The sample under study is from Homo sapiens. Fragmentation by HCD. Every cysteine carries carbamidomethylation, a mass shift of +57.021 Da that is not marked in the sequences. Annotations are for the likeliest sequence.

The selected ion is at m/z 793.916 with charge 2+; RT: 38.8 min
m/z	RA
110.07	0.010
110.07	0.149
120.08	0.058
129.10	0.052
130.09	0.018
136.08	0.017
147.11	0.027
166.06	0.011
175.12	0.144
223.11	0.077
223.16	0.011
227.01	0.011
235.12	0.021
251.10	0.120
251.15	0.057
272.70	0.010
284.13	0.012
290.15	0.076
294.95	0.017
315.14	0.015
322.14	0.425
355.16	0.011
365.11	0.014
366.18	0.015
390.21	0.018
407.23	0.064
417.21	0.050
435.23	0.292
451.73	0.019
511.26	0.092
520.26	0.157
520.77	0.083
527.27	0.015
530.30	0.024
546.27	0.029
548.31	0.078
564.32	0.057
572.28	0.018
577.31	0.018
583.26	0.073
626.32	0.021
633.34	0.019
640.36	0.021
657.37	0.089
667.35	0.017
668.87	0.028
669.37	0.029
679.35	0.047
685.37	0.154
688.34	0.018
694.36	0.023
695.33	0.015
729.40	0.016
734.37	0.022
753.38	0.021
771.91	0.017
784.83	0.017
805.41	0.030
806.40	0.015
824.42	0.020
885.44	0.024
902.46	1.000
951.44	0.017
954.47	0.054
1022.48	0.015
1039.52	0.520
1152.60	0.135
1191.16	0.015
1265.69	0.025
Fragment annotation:
902.46 → y8
1039.52 → y9
322.14 → b3
435.23 → b4
520.26 → y9^2
685.37 → b6
110.07 → H immonium
175.12 → y1
1152.60 → y10
251.10 → b2
511.26 → y9-18^2
657.37 → a6
548.31 → b5
223.11 → a2
290.15 → y2
407.23 → a4
251.15 → int. IH
417.21 → b4-18
805.41 → y7
669.37 → y12^2 iso1
668.87 → y12^2
1265.69 → y11
530.30 → b5-18
885.44 → y8-17
734.37 → y6
235.12 → int. HP
451.73 → y8^2
136.08 → Y immonium
223.16 → int. IH-28
Candidate: SYALIHPATTLEDR, very strong, 99%
Modifications: none
Molecular formula: C70H111N19O23
Calculated monoisotopic mass: 1585.8100 Da
Intensity explained: 80%
Cleavages seen: 9 of 13
Source protein: Protein Smaug homolog 2 (SAMD4B, Q5PRF9)
Location: 127-140
Species: Homo sapiens
Precursor neutral mass: 1585.817 Da